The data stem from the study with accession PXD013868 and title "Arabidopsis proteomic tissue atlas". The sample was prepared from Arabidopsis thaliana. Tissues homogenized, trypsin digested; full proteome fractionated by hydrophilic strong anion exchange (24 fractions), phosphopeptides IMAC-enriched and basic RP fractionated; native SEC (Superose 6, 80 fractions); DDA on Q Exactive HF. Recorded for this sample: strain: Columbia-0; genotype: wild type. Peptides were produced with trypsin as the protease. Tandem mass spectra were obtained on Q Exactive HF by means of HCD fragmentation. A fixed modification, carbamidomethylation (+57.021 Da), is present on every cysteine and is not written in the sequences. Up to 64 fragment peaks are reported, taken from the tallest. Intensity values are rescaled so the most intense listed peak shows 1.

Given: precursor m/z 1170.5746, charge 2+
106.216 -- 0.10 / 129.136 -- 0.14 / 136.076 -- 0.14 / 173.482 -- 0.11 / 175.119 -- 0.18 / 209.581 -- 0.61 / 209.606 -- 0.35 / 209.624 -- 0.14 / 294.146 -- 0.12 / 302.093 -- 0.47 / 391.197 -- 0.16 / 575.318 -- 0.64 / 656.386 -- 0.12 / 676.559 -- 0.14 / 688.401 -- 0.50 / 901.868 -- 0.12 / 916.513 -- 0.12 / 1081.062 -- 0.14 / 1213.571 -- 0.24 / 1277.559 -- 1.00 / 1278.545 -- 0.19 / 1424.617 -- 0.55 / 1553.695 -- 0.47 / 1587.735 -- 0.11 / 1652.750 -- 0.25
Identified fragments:
- 294.146: y2
- 1277.559: y11
- 1424.617: y12
- 1553.695: y13
- 1652.750: y14
- 575.318: b6
- 688.401: b7
- 916.513: b9
- 1213.571: y11-CH4SO
- 391.197: int(FSGV)
ID: IFSGVALVEFPTEEDAQNVM[+15.9949]K, 90%
Formula: C104H162N24O35S
Calculated monoisotopic mass: 2339.1355 Da
Mass error: -0.4 ppm
Share of listed intensity explained: 57%
Bonds covered: 6 of 20
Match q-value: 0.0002
Organism: Arabidopsis thaliana
Observed mass: 2339.135 Da